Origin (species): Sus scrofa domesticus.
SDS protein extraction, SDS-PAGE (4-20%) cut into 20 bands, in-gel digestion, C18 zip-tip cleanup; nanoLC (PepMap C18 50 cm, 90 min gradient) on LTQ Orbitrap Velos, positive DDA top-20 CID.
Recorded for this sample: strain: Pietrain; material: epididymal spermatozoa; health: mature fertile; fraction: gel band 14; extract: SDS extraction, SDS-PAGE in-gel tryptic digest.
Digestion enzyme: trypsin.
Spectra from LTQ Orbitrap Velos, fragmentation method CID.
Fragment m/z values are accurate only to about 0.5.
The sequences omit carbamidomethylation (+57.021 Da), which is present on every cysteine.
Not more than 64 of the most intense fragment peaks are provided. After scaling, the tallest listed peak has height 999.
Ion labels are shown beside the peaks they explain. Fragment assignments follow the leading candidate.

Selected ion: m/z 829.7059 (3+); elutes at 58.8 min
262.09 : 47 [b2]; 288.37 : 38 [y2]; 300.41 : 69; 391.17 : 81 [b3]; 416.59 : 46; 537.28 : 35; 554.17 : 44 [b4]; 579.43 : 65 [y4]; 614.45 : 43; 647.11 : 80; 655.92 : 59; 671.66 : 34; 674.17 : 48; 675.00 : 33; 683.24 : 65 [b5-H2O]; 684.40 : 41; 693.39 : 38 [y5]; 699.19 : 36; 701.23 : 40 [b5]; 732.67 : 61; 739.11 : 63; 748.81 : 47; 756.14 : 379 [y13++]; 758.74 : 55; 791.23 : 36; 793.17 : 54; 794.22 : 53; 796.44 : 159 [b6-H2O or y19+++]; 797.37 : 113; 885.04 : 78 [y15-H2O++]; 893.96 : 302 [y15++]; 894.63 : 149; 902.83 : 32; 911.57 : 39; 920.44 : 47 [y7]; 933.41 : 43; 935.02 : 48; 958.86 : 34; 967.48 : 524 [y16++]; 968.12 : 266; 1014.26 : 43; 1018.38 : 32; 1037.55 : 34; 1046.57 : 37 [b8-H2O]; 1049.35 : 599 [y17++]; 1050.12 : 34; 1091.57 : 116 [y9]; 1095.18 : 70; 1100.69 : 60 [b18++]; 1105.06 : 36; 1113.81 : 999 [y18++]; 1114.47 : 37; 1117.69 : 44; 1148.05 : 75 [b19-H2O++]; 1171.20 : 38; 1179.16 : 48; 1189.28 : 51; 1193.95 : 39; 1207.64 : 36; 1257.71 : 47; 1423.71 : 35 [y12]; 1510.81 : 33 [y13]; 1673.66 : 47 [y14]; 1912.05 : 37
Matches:
1) TCEYFIYSGCDGNLNNYKLR	confident, 99%
Modified residues: only the fixed ones | Calculated monoisotopic mass: 2486.0995 Da | Mass error: -1.5 ppm | Share of listed intensity explained: 64% | Cleavages seen: 12 of 19 | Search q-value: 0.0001 | Measured neutral mass: 2486.096 Da | Order taken from the database: T1-C2, G9-D11, G12-N13, L14-N15, Y17-K18, L19-R20